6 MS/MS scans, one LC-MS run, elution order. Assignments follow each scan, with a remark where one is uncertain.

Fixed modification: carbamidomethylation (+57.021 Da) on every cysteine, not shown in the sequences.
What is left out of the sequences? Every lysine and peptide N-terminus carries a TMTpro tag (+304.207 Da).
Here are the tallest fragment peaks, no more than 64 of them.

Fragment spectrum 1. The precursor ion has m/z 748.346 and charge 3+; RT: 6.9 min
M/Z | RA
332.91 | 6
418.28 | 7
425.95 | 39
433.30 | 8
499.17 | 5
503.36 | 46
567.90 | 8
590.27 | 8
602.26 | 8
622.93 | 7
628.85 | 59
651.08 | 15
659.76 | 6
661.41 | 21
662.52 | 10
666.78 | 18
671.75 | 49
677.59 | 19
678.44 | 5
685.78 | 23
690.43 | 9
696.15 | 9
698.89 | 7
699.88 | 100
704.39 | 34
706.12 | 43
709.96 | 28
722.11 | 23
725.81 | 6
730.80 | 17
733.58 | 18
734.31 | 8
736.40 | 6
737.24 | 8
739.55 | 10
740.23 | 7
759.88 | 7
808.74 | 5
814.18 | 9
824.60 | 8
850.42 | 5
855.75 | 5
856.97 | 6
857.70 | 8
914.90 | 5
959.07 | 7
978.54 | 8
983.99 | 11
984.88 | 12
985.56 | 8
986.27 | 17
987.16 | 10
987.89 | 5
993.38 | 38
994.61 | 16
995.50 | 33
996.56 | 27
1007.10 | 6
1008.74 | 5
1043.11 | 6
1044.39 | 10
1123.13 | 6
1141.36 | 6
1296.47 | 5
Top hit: unassigned

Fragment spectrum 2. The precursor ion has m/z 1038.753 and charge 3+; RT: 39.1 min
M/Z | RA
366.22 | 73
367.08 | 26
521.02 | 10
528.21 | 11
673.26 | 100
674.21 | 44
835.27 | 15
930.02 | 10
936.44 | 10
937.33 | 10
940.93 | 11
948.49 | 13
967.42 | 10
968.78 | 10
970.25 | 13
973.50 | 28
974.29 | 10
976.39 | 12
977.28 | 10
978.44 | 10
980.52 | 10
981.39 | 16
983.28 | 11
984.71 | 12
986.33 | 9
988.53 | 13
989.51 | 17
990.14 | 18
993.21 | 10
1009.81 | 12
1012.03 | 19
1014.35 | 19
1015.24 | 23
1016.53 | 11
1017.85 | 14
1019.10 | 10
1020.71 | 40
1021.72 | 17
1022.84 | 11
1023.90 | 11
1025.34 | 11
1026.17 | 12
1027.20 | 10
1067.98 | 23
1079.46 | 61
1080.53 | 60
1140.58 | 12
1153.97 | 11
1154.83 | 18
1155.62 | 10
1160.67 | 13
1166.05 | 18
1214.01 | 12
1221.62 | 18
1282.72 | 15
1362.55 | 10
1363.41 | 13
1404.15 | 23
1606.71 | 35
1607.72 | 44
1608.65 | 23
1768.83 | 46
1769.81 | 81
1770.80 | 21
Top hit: no peptide assigned

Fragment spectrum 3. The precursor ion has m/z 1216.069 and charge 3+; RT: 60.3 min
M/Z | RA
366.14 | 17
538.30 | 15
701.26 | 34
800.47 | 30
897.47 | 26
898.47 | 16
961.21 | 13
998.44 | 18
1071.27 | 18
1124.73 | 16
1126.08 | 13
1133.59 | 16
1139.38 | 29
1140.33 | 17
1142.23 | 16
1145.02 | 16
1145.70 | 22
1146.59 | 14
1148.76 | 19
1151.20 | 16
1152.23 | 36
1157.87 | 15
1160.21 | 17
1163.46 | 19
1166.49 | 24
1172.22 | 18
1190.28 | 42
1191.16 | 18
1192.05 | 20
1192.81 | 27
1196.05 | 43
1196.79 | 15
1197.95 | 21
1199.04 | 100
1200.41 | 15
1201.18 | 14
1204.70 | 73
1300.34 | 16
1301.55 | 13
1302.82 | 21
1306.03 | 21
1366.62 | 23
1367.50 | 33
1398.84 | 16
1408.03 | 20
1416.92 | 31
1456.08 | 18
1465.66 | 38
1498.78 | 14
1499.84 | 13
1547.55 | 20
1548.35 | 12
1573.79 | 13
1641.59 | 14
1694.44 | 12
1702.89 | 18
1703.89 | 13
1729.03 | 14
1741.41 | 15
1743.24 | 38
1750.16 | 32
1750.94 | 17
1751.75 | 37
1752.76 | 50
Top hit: no peptide assigned

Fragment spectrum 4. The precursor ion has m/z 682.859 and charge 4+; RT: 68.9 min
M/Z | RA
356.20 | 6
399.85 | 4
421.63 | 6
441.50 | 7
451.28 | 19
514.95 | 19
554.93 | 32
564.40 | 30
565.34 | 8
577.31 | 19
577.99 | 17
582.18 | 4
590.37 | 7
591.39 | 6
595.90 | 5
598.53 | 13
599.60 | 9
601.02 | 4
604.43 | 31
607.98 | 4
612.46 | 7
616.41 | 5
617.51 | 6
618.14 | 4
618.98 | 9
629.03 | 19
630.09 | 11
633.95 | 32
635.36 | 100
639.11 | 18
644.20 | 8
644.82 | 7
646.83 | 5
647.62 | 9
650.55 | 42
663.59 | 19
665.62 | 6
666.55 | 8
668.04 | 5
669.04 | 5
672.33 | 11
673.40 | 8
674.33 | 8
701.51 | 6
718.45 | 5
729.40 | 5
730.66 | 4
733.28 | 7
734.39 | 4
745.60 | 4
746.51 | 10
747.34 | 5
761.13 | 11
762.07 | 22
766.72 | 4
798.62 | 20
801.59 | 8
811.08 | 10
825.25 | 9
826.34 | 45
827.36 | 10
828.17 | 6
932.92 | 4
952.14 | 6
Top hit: DT(ph)PQPNAVSIPAPEEPHLK, 80%; DTPQPNAVS(ph)IPAPEEPHLK, 15%
Marked peaks (top candidate):
- 451.28: y1+
- 564.40: y2+
- 701.51: y3+
- 798.62: y4+
- 577.31: y7++
- 811.08: y12++
- 952.14: y15++
- 635.36: y15+++
- 826.34: b4+
- 554.93: b7++
- 604.43: b8++
- 565.34: y2+ iso1
- 827.36: b4+ iso1

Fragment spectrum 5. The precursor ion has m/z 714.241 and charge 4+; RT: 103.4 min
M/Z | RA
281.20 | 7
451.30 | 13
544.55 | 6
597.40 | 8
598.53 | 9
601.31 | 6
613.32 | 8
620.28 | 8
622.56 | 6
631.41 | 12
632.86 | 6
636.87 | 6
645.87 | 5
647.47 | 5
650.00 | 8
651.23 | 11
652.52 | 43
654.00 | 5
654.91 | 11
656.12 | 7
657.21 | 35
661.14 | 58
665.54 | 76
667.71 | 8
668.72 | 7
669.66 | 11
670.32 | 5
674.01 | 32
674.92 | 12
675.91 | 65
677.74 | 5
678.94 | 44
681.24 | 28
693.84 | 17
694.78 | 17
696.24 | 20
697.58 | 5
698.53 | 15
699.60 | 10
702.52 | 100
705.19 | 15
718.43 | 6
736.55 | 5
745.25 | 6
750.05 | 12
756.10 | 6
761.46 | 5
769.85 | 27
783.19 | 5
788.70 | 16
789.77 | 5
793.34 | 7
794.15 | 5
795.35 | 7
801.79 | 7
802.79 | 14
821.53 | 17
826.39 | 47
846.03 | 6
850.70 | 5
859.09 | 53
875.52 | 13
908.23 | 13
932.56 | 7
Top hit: not identified

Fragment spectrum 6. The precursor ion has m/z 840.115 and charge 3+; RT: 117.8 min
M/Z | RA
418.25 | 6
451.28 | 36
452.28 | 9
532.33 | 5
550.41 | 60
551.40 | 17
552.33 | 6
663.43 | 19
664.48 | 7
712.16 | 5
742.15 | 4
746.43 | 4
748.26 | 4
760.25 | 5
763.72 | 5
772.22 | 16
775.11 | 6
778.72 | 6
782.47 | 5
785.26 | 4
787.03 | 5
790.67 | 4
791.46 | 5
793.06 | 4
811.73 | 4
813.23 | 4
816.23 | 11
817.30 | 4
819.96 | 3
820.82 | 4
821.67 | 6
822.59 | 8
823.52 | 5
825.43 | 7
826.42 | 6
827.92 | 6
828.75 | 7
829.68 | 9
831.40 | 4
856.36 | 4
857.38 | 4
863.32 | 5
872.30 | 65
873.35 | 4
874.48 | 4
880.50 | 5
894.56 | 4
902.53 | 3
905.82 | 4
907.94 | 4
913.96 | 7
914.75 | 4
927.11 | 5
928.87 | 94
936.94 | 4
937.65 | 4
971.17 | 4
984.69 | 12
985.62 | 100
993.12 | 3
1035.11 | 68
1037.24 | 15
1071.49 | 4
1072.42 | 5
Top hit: no peptide assigned

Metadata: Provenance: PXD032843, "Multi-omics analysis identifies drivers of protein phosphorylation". Derived from Mus musculus. The study asks which genetic factors drive protein phosphorylation across genetically diverse mice. Heart, kidney and liver from one male and one female mouse of each of 58 Collaborative Cross strains were profiled for proteins, phosphopeptides and transcripts. Phosphorylation QTL were mapped and mediation analysis identified kinases and other regulators. Each run is a TMT multiplex of many mice. Recorded for this sample: strain: Collaborative Cross strains (mixed in multiplex); material: kidney; treatment: fasted 6 hours; extract: Fe-NTA phosphopeptide enrichment; multiplexed samples: male and female mice of 58 Collaborative Cross strains plus pooled reference. The proteins were cleaved with trypsin. Which fragmentation method? CID. The fragment scans are low resolution (about ±0.5 m/z).